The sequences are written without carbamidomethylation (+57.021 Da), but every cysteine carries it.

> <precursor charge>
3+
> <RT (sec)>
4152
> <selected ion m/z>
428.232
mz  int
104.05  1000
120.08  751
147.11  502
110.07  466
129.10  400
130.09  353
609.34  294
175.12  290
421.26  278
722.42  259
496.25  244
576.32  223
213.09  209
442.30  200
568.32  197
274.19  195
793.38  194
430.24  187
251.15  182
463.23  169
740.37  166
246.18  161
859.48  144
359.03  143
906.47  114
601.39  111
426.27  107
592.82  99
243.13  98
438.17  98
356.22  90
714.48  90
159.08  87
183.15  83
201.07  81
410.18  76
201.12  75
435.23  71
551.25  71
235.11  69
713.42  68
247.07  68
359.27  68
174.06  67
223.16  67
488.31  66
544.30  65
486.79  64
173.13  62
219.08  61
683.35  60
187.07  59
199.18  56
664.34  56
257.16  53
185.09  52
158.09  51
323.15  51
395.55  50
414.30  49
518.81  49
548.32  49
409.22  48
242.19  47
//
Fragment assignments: 104.05 M immonium, 110.07 H immonium, 129.10 y1-H2O, 130.09 y1-NH3, 147.11 y1, 219.08 a2, 246.18 y2, 247.07 b2, 323.15 int ANH, 356.22 int LLE, 359.27 y3, 426.27 y7(2+), 438.17 int DANH, 488.31 y4, 518.81 y9(2+), 576.32 y10(2+), 601.39 y5, 714.48 y6
Suggested sequence: MDANHLLELVK, 0.99
Elemental formula: C56H95N15O17S | Calculated monoisotopic mass: 1281.6751 Da | Protein match: Type I restriction enzyme R protein N-terminal domain-containing protein (MXAN_6798, Q1CXF8) | Location: 1-11 | Species: Myxococcus xanthus | Measured neutral mass: 1281.674 Da | Order taken from the database: A3-N4
Probably co-isolated: KLTVVGDFFVR [z=3] - 175.12 y1, 242.19 b2, 274.19 y2, 421.26 y3, 442.30 b4, 568.32 y4, 683.35 y5, 713.42 b7, 740.37 y6

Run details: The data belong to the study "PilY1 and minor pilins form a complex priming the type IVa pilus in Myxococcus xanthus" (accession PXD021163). The specimen is from Myxococcus xanthus DK 1622. Recorded for this sample: strain: DK1622 derivative. Enzyme used for proteolysis: trypsin. Source instrument: Q Exactive.